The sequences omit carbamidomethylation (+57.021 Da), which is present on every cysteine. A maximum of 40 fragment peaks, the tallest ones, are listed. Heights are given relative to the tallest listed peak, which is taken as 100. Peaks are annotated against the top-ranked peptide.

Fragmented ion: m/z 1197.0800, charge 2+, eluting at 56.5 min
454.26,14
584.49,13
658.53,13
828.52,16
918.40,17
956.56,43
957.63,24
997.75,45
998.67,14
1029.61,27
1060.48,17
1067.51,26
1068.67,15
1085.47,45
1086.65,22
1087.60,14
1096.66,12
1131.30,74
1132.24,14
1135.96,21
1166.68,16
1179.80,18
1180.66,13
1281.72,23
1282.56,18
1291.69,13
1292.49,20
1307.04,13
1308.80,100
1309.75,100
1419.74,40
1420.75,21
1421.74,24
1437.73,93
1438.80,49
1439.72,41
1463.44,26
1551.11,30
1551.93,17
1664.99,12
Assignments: 997.75 (y9), 1308.80 (y12), 1437.73 (y13), 1551.11 (y14), 956.56 (b9), 1085.47 (b10), 1281.72 (b12), 1131.30 (b21²⁺), 1291.69 (y12-NH3), 584.49 (b6-H2O), 1067.51 (b10-H2O), 957.63 (b9 isotope), 998.67 (y9 isotope), 1086.65 (b10 isotope), 1282.56 (b12 isotope), 1309.75 (y12 isotope), 1438.80 (y13 isotope), 1551.93 (y14 isotope)
Proposed sequence: AGGETWQLIEPVDGFHPNQLAN - 90%
Modified residues: none | Theoretical neutral mass: 2392.1448 Da | Precursor mass error: +0.3 ppm | Bond coverage: 6 of 21 | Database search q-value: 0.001 | Species: Acanthamoeba castellanii | Cleavage: one end was not made by the enzyme

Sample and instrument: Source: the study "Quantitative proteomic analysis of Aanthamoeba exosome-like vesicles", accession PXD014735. Sample organism: Acanthamoeba castellanii. Experimental condition: strain: ATCC 30010; material: extracellular vesicles from culture supernatant; medium: PYG medium (proteose peptone yeast extract glucose); extract: exosome-like vesicle protein, trypsin digest, desalted. The enzyme used for digestion was trypsin. The instrument in this experiment was LTQ Orbitrap; ions were fragmented by CID. The fragment scans are low resolution (about ±0.5 m/z).